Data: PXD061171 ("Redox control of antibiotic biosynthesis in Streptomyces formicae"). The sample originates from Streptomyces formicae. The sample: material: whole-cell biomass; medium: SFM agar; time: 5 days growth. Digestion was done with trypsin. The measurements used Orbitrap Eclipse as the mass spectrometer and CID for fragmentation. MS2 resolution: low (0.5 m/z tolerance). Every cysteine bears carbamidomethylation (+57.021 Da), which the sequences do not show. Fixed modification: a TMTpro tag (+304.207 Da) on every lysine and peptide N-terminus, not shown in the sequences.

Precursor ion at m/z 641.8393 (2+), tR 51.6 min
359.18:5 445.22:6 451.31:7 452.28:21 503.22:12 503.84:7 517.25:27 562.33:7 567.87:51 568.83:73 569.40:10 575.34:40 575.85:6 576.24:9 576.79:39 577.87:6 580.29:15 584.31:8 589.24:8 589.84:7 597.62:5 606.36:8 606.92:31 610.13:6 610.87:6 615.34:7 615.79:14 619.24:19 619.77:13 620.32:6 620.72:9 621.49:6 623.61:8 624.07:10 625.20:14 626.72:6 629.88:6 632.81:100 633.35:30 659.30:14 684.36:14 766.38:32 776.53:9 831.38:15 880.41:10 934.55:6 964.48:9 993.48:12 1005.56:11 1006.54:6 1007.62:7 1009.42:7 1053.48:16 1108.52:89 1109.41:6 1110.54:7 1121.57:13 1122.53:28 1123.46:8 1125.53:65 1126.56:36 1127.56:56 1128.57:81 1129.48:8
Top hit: FQGENLDR, very strong
Mass error: +0.2 ppm; Cleavages seen: 6 of 7; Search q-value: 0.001; Observed mass: 1281.664 Da
Explained peaks:
- 452.28: b1
- 517.25: y4
- 562.33: b2-18
- 580.29: b2
- 619.24: b3-18
- 632.81: p-18(2+)
- 766.38: b4
- 831.38: y7
- 880.41: b5
- 993.48: b6
- 1108.52: b7
- 1109.41: b7 iso1